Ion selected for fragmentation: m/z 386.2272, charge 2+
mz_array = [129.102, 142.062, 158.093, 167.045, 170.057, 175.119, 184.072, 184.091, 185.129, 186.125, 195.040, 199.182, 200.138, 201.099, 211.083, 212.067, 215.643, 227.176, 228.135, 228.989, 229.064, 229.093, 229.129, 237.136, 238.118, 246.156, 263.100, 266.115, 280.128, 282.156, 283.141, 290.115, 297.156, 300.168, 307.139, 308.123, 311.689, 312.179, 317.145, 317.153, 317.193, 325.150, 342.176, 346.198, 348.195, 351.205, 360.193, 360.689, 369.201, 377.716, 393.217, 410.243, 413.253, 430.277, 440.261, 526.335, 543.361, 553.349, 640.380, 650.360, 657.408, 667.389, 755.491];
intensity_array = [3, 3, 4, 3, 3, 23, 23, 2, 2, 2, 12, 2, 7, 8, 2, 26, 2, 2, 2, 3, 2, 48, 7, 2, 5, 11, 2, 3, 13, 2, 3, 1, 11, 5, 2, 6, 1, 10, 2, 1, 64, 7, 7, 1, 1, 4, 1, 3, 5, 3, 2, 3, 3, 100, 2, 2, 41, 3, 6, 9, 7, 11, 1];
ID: NNILAAR [very high]
PTMs: none | Calculated monoisotopic mass: 770.4399 Da | Error: -0.1 ppm | Matched intensity: 70% | Bonds covered: 6 of 6 | Precursor neutral mass: 770.440 Da | Order not shown by the fragments: none
Ion assignments: y1-NH3 158.09, y1 175.12, LA internal 185.13, IL-CO internal 199.18, NI-CO internal 200.14, a2 201.10, b2-H2O 211.08, b2-NH3 212.07, y4²⁺ 215.64, IL internal 227.18, NI internal 228.14, b2 229.09, y2-NH3 229.13, y2 246.16, y3-NH3 300.17, y3 317.19, b3-NH3 325.15, b3 342.18, precursor-NH3²⁺ 377.72, y4-NH3 413.25, y4 430.28, y5-NH3 526.34, y5 543.36, y6-NH3 640.38, y6 657.41

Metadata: Peptides were produced with trypsin as the protease. Tandem mass spectra were obtained on Orbitrap Exploris 480 by means of HCD fragmentation.